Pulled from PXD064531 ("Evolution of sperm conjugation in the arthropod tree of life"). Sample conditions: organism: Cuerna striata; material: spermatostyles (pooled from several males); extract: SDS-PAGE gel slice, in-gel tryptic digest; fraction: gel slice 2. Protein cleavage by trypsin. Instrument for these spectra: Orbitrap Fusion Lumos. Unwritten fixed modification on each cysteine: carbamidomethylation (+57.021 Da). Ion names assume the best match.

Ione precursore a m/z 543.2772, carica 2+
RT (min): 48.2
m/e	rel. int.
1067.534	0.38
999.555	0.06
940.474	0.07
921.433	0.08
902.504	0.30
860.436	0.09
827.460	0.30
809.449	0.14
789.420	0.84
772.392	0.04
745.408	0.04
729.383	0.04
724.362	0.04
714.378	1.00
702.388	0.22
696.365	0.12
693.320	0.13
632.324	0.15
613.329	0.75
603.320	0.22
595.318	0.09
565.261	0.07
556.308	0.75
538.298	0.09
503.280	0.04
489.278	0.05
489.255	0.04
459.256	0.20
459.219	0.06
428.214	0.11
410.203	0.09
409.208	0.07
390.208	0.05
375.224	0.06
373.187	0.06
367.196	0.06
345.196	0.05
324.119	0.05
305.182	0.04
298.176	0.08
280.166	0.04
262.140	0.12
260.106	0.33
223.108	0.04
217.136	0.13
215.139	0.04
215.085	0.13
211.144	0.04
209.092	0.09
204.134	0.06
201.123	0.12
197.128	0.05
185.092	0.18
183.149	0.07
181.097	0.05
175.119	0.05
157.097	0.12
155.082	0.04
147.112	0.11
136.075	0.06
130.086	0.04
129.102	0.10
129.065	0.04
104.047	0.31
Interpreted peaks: {"y1 +K": 147.112, "y2 +D": 262.140, "y3 +I": 375.224, "y4 +Q": 503.280, "y5 +E": 632.324, "y6 +I": 745.408, "y7 +D": 860.436, "y1-H2O": 129.102, "y1-NH3": 130.086, "b2-NH3": 209.092, "b3-NH3": 324.119, "b5-H2O": 565.261, "b6-H2O": 693.320, "b8-H2O": 921.433}
Suggested sequence: QPDIEQIDK
Confidence: 90%
Molecular formula: C46H76N12O18
Calculated mass: 1084.5401 Da
Precursor error: -0.2 ppm
Intensity explained: 12%
Cleavages seen: 7 of 8
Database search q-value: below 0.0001
Precursor neutral mass: 1084.540 Da
Residues the ladder does not order: Q1-P2
Likely interfering peptide: GAMLTGPPGTGK/2 at m/z 543.78, with b2 129.065, y2 204.134, b3 260.106, y3 305.182, b4 373.187, y5 459.256, y6 556.308, y7 613.329, y8 714.378, y9 827.460